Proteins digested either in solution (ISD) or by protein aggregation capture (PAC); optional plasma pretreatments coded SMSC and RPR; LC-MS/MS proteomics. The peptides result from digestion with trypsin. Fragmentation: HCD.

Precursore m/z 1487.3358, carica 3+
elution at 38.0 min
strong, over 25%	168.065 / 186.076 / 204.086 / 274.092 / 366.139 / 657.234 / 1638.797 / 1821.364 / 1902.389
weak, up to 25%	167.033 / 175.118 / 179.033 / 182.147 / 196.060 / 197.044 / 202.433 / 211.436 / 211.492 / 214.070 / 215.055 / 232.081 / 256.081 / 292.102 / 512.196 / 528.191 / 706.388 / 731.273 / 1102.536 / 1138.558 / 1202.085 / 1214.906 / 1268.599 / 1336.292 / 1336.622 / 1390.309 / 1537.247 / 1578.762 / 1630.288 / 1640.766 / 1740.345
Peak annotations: none
Sequences that fit: not identified
Observed mass: 4458.986 Da